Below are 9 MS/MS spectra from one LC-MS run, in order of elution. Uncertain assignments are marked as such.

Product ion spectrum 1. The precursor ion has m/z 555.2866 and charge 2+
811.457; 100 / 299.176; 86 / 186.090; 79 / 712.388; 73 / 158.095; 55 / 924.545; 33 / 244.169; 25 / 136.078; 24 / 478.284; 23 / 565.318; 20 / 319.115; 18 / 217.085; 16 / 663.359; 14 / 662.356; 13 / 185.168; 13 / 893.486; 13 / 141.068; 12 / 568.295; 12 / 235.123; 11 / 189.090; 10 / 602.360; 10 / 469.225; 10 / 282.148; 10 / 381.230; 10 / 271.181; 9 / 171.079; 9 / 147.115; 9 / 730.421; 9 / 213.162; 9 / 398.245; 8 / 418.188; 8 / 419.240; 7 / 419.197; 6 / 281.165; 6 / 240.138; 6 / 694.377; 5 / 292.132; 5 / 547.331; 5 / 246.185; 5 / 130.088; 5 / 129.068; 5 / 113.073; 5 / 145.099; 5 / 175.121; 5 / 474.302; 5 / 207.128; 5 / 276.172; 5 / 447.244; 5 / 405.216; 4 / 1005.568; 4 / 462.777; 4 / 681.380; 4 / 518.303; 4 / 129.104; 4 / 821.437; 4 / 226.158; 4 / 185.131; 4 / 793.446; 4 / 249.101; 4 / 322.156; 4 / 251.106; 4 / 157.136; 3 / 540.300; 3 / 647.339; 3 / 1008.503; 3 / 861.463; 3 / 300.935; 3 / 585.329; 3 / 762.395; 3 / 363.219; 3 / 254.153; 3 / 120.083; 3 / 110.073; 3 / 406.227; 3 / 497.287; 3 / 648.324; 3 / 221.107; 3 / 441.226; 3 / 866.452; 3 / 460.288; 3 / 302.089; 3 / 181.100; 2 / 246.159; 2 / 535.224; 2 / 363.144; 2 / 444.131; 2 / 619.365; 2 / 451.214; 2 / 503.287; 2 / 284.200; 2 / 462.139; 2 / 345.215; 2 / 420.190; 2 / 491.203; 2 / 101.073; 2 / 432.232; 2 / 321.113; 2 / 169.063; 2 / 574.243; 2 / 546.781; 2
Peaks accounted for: 147.115: y1 +K | 246.185: y2 +V | 474.302: y4 +DI | 602.360: y5 +Q | 730.421: y6 +Q | 893.486: y7 +Y | 447.244: y7(2+) | 217.085: b2 +TD | 129.104: y1-18 | 130.088: y1-17 | 585.329: y5-17 | 189.090: a2 | 101.073: imm Q | 136.078: imm Y
Top hit: TDYQQDIVK, probability 85%
Modified residues: none | Chemical formula: C48H76N12O18 | Mass error: +16.7 ppm

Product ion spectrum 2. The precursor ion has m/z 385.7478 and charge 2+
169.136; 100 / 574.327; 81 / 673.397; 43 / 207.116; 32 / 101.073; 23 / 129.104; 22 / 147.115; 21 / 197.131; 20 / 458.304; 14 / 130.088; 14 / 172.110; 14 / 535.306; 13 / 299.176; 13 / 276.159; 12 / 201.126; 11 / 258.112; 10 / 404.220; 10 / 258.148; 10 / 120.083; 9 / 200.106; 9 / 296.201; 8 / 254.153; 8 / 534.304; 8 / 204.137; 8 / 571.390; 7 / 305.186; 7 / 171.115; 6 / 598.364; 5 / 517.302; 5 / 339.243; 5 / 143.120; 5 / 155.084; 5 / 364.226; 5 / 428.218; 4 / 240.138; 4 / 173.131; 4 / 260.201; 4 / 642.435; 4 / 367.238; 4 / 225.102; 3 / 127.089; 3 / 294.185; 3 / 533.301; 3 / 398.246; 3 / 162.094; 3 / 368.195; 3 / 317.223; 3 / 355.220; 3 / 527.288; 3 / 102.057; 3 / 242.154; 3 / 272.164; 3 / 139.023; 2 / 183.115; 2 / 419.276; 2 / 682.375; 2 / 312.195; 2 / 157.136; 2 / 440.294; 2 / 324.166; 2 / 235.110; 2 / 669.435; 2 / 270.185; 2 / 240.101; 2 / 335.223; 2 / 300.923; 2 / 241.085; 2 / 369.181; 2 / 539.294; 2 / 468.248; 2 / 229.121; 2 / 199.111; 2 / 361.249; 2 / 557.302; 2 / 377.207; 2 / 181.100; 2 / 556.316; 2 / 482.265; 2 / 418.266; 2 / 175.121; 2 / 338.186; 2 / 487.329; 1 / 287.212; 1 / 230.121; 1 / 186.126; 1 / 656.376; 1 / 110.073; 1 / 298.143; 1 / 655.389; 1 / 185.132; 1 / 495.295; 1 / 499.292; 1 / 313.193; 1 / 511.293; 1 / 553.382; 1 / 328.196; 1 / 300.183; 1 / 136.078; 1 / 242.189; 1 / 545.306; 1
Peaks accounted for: 147.115: y1 +K | 260.201: y2 +I | 361.249: y3 +T | 458.304: y4 +P | 571.390: y5 +L | 200.106: b2 +(+57.02)-AA | 313.193: b3 +L | 511.293: b5 +PT | 129.104: y1-18 | 130.088: y1-17 | 242.189: y2-18 | 440.294: y4-18 | 553.382: y5-18 | 101.073: a1 | 172.110: a2
Top hit: (+57.02)-AALPTIK, probability 60%

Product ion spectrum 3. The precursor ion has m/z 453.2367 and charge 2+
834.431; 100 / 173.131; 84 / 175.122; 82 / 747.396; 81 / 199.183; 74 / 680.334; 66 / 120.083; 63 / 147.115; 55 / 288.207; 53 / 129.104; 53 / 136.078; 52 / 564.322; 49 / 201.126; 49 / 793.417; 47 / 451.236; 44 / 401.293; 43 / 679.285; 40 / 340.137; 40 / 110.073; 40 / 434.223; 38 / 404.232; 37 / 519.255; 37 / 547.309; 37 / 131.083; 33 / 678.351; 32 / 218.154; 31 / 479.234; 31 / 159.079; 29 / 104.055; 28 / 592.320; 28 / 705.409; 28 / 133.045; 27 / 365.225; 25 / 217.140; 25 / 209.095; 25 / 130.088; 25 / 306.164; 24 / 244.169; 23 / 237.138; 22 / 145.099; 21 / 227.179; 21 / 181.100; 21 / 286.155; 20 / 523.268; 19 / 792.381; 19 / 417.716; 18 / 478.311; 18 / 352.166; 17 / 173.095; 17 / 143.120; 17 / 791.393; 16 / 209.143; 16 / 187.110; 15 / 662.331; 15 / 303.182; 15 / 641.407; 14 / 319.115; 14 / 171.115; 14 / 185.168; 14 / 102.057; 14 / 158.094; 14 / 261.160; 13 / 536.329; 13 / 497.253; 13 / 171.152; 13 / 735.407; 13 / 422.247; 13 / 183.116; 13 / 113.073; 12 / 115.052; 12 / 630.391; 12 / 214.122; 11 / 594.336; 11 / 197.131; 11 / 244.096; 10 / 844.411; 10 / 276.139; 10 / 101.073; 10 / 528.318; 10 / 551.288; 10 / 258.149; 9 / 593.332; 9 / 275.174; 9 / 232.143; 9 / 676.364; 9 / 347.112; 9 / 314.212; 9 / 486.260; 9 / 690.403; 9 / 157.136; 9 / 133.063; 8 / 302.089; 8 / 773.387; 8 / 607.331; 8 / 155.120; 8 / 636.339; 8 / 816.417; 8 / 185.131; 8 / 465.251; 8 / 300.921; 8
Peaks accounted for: 175.122: y1 +R | 232.143: y2 +G | 303.182: y3 +A | 404.232: y4 +T | 519.255: y5 +D | 679.285: y6 +C(+57.02) | 792.381: y7 +I | 227.179: b2 +LI | 158.094: y1-17 | 286.155: y3-17 | 199.183: a2 | 133.045: imm C(cam)
Top hit: LIC(+57.02)DTAGR, probability 90%
Modified residues: carbamidomethylation on C3 | Chemical formula: C36H64N12O13S | Mass error: +16.8 ppm | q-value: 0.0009

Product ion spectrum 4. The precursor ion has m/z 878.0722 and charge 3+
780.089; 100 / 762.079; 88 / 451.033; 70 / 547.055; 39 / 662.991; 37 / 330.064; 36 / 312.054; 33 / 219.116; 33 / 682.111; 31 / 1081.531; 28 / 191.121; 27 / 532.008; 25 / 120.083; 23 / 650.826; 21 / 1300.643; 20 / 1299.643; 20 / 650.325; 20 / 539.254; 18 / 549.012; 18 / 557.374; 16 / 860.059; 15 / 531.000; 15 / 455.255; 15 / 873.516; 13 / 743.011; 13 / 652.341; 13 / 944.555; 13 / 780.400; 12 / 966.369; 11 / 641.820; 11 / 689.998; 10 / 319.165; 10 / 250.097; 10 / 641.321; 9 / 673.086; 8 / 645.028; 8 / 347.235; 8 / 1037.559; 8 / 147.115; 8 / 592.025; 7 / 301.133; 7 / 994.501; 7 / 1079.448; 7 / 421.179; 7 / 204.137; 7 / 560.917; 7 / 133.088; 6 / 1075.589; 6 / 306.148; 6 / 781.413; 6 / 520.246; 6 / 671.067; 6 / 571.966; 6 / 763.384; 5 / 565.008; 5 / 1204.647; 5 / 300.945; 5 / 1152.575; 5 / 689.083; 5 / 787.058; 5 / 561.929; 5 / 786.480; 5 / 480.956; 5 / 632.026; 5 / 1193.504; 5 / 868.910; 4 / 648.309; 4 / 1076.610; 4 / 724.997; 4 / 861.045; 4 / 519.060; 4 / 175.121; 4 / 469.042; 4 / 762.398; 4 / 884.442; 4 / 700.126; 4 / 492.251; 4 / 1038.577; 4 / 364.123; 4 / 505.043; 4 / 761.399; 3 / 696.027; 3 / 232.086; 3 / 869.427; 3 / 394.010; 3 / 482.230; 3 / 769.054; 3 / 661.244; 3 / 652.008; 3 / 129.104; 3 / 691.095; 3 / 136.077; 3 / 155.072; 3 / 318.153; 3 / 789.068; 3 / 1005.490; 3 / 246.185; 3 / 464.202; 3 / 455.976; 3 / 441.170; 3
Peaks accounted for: 147.115: y1 +K | 246.185: y2 +V | 347.235: y3 +T | 557.374: y5 +PI | 786.480: y7 +TQ | 873.516: y8 +S | 944.555: y9 +A | 1075.589: y10 +M | 1204.647: y11 +E | 301.133: b2 +YH | 464.202: b3 +Y | 966.369: b8 | 1079.448: b9 +I | 1193.504: b10 +N | 129.104: y1-18 | 136.077: imm Y
Top hit: YHYDDSGQINSM(+15.99)EMASTQPITVK at M+1, probability 85%
Modified residues: oxidation on M12 | Chemical formula: C111H171N29O41S2 | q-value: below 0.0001

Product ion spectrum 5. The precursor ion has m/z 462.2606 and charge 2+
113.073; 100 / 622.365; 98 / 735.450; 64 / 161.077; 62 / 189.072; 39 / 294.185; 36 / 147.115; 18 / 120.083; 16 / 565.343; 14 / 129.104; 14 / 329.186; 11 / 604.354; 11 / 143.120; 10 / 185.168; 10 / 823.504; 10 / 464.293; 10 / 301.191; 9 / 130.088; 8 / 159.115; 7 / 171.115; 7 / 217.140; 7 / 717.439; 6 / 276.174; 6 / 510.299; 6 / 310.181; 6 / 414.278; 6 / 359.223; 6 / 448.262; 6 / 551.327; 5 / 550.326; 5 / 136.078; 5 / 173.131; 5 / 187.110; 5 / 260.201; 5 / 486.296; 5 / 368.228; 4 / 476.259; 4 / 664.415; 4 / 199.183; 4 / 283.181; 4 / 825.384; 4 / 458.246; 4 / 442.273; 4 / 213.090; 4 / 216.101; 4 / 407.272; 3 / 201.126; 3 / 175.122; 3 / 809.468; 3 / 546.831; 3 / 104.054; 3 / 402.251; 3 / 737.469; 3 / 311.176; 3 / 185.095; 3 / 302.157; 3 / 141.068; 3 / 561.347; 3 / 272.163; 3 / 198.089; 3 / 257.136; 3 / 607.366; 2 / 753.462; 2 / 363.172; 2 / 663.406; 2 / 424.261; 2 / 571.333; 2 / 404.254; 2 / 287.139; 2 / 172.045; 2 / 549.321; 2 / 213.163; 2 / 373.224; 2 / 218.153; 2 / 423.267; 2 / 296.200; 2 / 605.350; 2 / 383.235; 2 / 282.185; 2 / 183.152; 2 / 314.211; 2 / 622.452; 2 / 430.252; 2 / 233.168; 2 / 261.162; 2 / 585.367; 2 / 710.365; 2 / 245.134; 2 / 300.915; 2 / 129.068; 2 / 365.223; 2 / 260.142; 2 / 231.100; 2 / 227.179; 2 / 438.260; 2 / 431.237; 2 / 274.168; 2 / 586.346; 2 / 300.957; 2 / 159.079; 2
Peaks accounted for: 147.115: y1 +K | 294.185: y2 +F | 407.272: y3 +I | 464.293: y4 +G | 565.343: y5 +T | 622.365: y6 +G | 735.450: y7 +I | 368.228: y7(2+) | 189.072: b2 +GM | 302.157: b3 +I | 129.104: y1-18 | 130.088: y1-17 | 276.174: y2-18 | 274.168: y5-18(2+) | 604.354: y6-18 | 717.439: y7-18 | 359.223: y7-18(2+) | 161.077: a2 | 141.068: int. GT-18 | 143.120: int. IG-28 | 159.079: int. GT | 171.115: int. IG | 198.089: int. GTG-18 | 216.101: int. GTG | 217.140: int. MI-28 | 233.168: int. IF-28 | 245.134: int. MI | 261.162: int. IF | 272.163: int. IGT | 329.186: int. IGTG | 104.054: imm M | 120.083: imm F
Top hit: GMIGTGIFK, probability 99%
Modified residues: none | Chemical formula: C42H70N10O11S | Mass error: +13.0 ppm | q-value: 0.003

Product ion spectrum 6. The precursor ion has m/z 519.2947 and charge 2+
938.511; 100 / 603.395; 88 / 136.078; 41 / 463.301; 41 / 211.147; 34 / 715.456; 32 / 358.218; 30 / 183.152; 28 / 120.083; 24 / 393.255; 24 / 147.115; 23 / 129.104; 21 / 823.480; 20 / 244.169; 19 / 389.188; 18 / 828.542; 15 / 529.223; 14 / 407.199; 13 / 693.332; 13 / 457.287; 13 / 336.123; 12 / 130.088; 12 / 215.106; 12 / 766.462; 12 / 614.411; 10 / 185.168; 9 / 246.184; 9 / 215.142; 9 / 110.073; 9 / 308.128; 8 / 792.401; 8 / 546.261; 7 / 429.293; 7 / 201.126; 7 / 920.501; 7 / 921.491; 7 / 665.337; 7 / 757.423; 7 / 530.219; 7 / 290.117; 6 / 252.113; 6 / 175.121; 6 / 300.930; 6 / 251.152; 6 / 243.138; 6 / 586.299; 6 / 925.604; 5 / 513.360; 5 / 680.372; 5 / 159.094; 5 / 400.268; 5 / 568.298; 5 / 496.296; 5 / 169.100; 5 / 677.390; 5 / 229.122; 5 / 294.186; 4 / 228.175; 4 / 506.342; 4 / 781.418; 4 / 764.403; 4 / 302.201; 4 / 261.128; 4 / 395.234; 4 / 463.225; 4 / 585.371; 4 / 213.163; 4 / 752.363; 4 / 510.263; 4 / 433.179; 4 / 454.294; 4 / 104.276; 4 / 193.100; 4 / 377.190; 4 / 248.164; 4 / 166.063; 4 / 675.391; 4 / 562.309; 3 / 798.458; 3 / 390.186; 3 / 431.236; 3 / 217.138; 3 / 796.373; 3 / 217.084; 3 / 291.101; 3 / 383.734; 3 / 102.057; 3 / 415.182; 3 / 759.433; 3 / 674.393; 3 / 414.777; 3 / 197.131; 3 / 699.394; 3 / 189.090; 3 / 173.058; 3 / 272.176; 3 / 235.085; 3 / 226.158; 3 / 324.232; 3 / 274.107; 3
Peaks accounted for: 147.115: y1 +K | 246.184: y2 +V | 393.255: y3 +F | 506.342: y4 +L | 603.395: y5 +P | 302.201: y5(2+) | 766.462: y6 +Y | 383.734: y6(2+) | 823.480: y7 +G | 938.511: y8 +N(+0.98) | 215.106: b2 +VN(+0.98) | 792.401: b7 | 129.104: y1-18 | 130.088: y1-17 | 228.175: y2-18 | 921.491: y8-17 | 336.123: int. N(+0.98)GY | 358.218: int. PLF | 431.236: int. GYPL | 433.179: int. N(+0.98)GYP | 457.287: int. PLFV | 120.083: imm F | 136.078: imm Y
Top hit: VN(+0.98)GYPLFVK, probability 99%
Modified residues: deamidation on N2 | Chemical formula: C51H76N10O13 | Mass error: +14.9 ppm | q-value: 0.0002

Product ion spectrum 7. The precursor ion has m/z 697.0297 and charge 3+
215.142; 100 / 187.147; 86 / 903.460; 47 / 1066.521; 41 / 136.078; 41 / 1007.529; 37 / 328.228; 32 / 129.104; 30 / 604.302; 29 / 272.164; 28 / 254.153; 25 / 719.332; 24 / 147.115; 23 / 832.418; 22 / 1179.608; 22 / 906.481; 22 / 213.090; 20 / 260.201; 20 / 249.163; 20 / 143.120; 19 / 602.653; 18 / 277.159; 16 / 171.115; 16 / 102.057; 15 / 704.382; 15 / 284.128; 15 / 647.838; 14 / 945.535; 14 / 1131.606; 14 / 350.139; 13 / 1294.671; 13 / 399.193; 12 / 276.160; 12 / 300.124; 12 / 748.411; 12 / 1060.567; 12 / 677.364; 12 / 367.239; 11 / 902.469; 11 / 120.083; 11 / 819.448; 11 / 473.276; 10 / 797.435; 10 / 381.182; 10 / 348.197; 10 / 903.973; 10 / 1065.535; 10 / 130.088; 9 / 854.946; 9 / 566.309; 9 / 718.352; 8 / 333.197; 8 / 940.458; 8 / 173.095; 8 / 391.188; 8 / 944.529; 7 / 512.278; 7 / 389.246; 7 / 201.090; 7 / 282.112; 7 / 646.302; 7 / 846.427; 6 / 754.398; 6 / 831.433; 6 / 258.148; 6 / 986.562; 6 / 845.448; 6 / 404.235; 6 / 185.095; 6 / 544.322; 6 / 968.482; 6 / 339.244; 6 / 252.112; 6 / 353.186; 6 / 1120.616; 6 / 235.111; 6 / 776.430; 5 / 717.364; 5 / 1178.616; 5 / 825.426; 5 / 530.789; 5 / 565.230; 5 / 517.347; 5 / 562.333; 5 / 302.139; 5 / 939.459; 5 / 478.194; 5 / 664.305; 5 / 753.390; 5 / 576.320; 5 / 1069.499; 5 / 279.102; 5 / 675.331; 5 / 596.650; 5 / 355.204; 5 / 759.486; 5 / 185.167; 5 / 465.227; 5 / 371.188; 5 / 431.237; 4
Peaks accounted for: 147.115: y1 +K | 260.201: y2 +I | 389.246: y3 +E | 517.347: y4 +K | 945.535: y8 | 473.276: y8(2+) | 1060.567: y9 +D | 530.789: y9(2+) | 1131.606: y10 +A | 566.309: y10(2+) | 1294.671: y11 +Y | 647.838: y11(2+) | 704.382: y12(2+) +I | 797.435: y14(2+) +SV | 854.946: y15(2+) +D | 602.653: y16(3+) +P | 201.090: b2 +EA | 284.128: b3 +T(-18.01) | 381.182: b4 +P | 129.104: y1-18 | 130.088: y1-17 | 846.427: y15-17(2+) | 565.230: b6-18 | 664.305: b7-18 | 940.458: b9-18 | 102.057: a1 | 173.095: a2 | 353.186: a4 | 282.112: int. PDS-18 | 300.124: int. PDS | 302.139: int. DSV | 348.197: int. IYA | 350.139: int. YAD | 399.193: int. PDSV | 512.278: int. PDSVI | 136.078: imm Y
Top hit: EAT(-18.01)PDSVIYADGEELKEIK, probability 65% or EATPD(-18.01)SVIYADGEELKEIK, probability 15%

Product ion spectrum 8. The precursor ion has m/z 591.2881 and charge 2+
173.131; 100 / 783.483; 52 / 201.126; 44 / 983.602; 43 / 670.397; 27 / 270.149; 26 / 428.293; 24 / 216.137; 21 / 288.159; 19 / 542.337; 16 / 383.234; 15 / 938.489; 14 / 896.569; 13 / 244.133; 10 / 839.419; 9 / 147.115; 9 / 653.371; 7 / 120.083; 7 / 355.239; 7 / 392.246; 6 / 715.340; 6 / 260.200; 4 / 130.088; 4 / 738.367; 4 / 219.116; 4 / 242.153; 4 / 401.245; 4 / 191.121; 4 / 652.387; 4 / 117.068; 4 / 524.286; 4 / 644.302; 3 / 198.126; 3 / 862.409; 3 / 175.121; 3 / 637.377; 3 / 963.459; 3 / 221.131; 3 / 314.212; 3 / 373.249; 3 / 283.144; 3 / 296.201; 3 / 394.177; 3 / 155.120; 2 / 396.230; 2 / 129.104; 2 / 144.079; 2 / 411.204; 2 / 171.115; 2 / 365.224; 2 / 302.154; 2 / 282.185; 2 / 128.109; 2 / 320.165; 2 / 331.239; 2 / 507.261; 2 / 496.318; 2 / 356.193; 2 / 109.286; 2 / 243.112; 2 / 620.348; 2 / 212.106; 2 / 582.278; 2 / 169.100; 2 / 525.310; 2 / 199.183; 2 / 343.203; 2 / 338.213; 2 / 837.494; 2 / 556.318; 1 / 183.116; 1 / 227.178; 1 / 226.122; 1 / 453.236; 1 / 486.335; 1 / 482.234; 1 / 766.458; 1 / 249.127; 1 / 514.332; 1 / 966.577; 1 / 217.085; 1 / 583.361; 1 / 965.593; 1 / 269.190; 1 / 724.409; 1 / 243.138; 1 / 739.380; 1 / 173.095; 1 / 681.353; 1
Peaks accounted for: 175.121: y1 +R | 644.302: y5 | 715.340: y6 +A | 862.409: y7 +F | 963.459: y8 +T | 482.234: y8(2+) | 219.116: b2 +FA | 320.165: b3 +T | 302.154: b3-18 | 191.121: a2 | 582.278: prec-18(2+) | 120.083: imm F
Top hit: FATFASNMHR, probability 60%

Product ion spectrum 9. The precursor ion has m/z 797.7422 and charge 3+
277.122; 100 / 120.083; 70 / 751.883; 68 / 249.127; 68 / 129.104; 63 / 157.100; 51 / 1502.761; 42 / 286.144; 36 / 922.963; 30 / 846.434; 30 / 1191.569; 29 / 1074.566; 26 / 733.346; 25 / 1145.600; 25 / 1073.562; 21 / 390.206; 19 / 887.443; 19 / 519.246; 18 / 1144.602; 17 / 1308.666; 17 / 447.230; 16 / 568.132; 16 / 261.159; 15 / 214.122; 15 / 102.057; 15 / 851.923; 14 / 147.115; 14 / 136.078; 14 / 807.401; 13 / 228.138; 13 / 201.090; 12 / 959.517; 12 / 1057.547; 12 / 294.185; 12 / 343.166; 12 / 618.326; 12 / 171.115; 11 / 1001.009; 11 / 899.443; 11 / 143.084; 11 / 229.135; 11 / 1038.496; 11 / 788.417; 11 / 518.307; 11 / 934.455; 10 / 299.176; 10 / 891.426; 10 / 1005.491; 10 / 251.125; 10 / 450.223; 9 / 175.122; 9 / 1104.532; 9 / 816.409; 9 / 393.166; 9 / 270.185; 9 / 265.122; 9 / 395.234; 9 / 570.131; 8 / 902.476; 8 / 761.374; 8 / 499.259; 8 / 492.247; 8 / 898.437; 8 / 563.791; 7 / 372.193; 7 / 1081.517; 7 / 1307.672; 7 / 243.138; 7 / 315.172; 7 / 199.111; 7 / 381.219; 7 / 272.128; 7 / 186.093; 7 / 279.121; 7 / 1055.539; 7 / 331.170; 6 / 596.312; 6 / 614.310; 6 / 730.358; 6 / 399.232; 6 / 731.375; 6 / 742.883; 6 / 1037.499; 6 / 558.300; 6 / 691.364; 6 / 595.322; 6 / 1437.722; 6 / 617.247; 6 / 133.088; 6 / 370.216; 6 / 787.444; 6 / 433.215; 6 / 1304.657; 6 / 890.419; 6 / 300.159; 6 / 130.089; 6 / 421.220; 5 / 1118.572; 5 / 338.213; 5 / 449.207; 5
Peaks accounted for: 147.115: y1 +K | 294.185: y2 +F | 395.234: y3 +T | 558.300: y4 +Y | 787.444: y6 +KT | 902.476: y7 +D | 1104.532: y9 +SD | 1191.569: y10 +S | 1304.657: y11 +I | 1502.761: y13 +PT | 751.883: y13(2+) | 816.409: y14(2+) +E | 851.923: y15(2+) +A | 887.443: y16(2+) +A | 922.963: y17(2+) +A | 1001.009: y19(2+) +GV | 1057.547: y20(2+) +L | 277.122: b2 +FE | 390.206: b3 +L | 447.230: b4 +G | 129.104: y1-18 | 130.089: y1-17 | 742.883: y13-18(2+) | 807.401: y14-18(2+) | 372.193: b3-18 | 249.127: a2 | 143.084: int. AA | 157.100: int. GV | 171.115: int. LG | 199.111: int. PT | 201.090: int. AE | 214.122: int. AAA | 228.138: int. GVA | 243.138: int. EL | 265.122: int. TY | 270.185: int. LGV | 272.128: int. AAE | 299.176: int. GVAA | 300.159: int. ELG | 343.166: int. AAAE | 399.232: int. ELGV | 102.057: imm E | 120.083: imm F | 136.078: imm Y
Top hit: FELGVAAAEPTISSDDKTYTFK at M+1, probability 99%
Modified residues: none | Chemical formula: C108H164N24O37 | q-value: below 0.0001

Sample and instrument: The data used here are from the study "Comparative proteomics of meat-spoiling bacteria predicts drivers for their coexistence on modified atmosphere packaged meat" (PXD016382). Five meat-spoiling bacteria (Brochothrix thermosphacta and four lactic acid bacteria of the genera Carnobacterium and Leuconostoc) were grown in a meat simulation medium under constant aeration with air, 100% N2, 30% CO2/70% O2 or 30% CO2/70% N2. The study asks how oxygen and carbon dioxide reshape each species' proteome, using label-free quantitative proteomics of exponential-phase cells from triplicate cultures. Conditions of this sample: material: bacterial cells; medium: meat simulation medium; time: exponential growth phase. The digestion used trypsin. Setup: Q Exactive HF-X, HCD.